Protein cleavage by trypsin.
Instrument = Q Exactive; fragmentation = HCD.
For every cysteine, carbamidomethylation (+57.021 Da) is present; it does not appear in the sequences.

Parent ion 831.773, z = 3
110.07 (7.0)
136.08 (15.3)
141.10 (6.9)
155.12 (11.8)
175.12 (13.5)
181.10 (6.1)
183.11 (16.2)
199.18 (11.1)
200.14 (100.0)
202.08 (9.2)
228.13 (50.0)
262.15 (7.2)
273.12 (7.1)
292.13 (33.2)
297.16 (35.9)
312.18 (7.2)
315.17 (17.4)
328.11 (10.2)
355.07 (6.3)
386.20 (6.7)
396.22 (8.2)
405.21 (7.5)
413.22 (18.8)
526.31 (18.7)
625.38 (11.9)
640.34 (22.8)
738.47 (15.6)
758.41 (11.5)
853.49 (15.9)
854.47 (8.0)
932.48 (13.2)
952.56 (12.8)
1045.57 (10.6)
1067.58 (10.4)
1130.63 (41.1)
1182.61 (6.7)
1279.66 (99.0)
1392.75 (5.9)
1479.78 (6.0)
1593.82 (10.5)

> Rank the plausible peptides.
NISVTNSAINSLPDDVDLVITHR (99%)

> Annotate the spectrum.
y1 +R 175.12, y2 +H 312.18, y3 +T 413.22, y4 +I 526.31, y5 +V 625.38, y6 +L 738.47, y7 +D 853.49, y8 +V 952.56, y9 +D 1067.58, y10 +D 1182.61, y11 +P 1279.66, y11(2+) 640.34, y12 +L 1392.75, y13 +S 1479.78, y14 +N 1593.82, b2 +NI 228.13, b3 +S 315.17, b3-18 297.16, b4-18 396.22, a2 200.14, internal NS 202.08, internal NSA 273.12, internal PDD 328.11, internal NSAI 386.20, imm. H 110.07

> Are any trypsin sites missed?
No site was missed.

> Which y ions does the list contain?
y1, y2, y3, y4, y5, y6, y7, y8, y9, y10, y11, y12, y13 and y14.